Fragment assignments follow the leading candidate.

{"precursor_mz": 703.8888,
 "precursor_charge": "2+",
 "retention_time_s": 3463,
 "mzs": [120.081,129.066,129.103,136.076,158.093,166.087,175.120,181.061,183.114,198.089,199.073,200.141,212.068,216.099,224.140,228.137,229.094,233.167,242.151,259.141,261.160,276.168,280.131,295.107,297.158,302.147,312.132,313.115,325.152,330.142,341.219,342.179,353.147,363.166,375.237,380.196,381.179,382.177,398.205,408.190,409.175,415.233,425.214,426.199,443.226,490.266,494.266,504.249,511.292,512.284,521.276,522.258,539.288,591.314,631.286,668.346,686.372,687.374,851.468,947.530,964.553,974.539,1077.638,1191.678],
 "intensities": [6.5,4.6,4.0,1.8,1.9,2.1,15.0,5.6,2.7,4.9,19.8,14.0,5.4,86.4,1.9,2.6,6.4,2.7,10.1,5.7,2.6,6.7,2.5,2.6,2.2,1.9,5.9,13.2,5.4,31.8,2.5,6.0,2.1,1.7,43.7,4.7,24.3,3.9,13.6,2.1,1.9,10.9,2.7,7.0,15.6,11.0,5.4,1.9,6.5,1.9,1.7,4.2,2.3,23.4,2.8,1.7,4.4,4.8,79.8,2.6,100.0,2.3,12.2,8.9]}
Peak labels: 120.081 (F immonium), 158.093 (y1-NH3), 175.120 (y1), 198.089 (b2-H2O), 199.073 (b2-NH3), 200.141 (NI-CO internal), 216.099 (b2), 228.137 (NI internal), 229.094 (NN internal), 233.167 (LF-CO internal), 259.141 (y2-NH3), 261.160 (LF internal), 276.168 (y2), 302.147 (a3), 312.132 (b3-H2O), 313.115 (b3-NH3), 330.142 (b3), 341.219 (NIL internal), 342.179 (NNI internal), 375.237 (y3), 415.233 (a4), 425.214 (b4-H2O), 426.199 (b4-NH3), 443.226 (b4), 490.266 (y4), 539.288 (b5-NH3), 591.314 (y5), 687.374 (y6-NH3), 851.468 (y7), 947.530 (y8-NH3), 964.553 (y8), 1077.638 (y9), 1191.678 (y10)
Best hit: TNNILFLTDVTR
Reliability: 0.99
Also possible: none
PTMs: none
Monoisotopic mass: 1405.7565 Da
Neutral mass: 1405.763 Da
Residues whose order the peaks leave open: T1-N2, F6-L7

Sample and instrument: Source species: Homo sapiens. Acquired with HCD fragmentation.